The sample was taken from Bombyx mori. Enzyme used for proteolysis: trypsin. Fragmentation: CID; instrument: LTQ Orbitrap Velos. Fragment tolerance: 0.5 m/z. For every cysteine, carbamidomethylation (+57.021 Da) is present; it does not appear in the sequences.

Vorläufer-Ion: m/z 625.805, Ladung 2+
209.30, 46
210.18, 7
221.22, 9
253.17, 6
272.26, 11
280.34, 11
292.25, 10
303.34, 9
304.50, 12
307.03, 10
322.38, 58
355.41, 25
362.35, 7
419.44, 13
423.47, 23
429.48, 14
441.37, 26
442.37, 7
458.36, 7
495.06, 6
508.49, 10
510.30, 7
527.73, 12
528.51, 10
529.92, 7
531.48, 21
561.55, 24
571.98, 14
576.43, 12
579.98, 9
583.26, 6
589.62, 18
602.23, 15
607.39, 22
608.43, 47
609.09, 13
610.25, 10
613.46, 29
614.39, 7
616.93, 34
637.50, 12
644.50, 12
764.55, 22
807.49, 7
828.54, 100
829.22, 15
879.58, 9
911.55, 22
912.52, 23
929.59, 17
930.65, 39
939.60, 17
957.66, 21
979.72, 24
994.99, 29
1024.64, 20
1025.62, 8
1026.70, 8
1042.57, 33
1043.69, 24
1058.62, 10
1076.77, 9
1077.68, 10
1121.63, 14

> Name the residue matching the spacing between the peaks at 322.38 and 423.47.
Measured gap 101.09 versus residue mass 101.05: a match to threonine (T).

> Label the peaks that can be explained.
303.34 is y_2 +QR, 613.46 is y_4 +YM(ox), 828.54 is y_6 +SQ, 929.59 is y_7 +T, 1042.57 is y_8 +L, 209.30 is b_2 +AH, 322.38 is b_3 +L, 423.47 is b_4 +T, 510.30 is b_5 +S, 1076.77 is b_9, 911.55 is y_7-H2O, 912.52 is y_7-NH3, 1024.64 is y_8-H2O, 930.65 is b_8-H2O, 1058.62 is b_9-H2O, 529.92 is b_9-H2O 2+, 616.93 is precursor-H2O 2+, 614.39 is y_4 iso1, 1043.69 is y_8 iso1

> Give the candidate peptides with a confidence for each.
AHLTSQYM(ox)QR
Certainty: firm, 99%
Other possibilities: none found

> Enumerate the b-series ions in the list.
b2, b3, b4, b5 and b9.